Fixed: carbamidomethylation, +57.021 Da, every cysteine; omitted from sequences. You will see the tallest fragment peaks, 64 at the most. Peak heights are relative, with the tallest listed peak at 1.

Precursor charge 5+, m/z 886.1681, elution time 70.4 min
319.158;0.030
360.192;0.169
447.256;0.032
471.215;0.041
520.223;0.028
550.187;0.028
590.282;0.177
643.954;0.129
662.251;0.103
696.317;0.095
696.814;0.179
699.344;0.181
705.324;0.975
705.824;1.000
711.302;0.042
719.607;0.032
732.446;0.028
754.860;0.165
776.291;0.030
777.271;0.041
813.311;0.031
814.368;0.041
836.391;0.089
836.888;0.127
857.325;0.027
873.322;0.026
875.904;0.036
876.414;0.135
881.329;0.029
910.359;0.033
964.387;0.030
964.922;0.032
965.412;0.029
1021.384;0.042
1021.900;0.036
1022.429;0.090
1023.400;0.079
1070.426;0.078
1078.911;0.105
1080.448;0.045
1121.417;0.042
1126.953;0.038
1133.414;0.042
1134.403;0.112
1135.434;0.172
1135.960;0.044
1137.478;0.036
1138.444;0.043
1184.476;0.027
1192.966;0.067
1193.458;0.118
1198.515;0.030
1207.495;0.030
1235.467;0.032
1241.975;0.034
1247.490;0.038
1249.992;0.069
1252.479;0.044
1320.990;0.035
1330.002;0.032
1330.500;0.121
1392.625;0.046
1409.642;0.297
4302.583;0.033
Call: IGDTCDNN[Deamidated]QDIDEDGHQNNLDNCPYVPNANQADHDKDGK
Posterior probability: 25%
Alternatives: IGDTCDNNQ[Deamidated]DIDEDGHQNNLDNCPYVPNANQADHDKDGK (confidence 25%); IGDTCDN[Deamidated]NQDIDEDGHQNNLDNCPYVPNANQADHDKDGK (confidence 25%)
Measured neutral mass: 4425.804 Da
Peak identities for the leading candidate:
319.158;0.030 y3
360.192;0.169 int PYV
447.256;0.032 y4
471.215;0.041 none
520.223;0.028 int CPYV
550.187;0.028 none
590.282;0.177 y16+++
643.954;0.129 none
662.251;0.103 b6
696.317;0.095 y13-H2O++
696.814;0.179 y13-NH3++
699.344;0.181 y6
705.324;0.975 y13++
705.824;1.000 y13++ iso1
711.302;0.042 none
719.607;0.032 none
732.446;0.028 none
754.860;0.165 y14++
776.291;0.030 b7
777.271;0.041 none
813.311;0.031 none
814.368;0.041 y7
836.391;0.089 y15++
836.888;0.127 y15++ iso1
857.325;0.027 none
873.322;0.026 none
875.904;0.036 y16-H2O++
876.414;0.135 y16-NH3++
881.329;0.029 none
910.359;0.033 none
964.387;0.030 none
964.922;0.032 y17++
965.412;0.029 none
1021.384;0.042 none
1021.900;0.036 b18++
1022.429;0.090 y27+++
1023.400;0.079 none
1070.426;0.078 none
1078.911;0.105 b19++
1080.448;0.045 none
1121.417;0.042 none
1126.953;0.038 none
1133.414;0.042 none
1134.403;0.112 b10
1135.434;0.172 none
1135.960;0.044 none
1137.478;0.036 none
1138.444;0.043 none
1184.476;0.027 none
1192.966;0.067 b21++
1193.458;0.118 b21++ iso1
1198.515;0.030 none
1207.495;0.030 none
1235.467;0.032 none
1241.975;0.034 none
1247.490;0.038 b11
1249.992;0.069 b22++
1252.479;0.044 none
1320.990;0.035 b23-H2O++
1330.002;0.032 b23++
1330.500;0.121 none
1392.625;0.046 y13-NH3
1409.642;0.297 y13
4302.583;0.033 none

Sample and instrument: Sample origin: Homo sapiens. The digest was prepared with trypsin. Fragmented using HCD.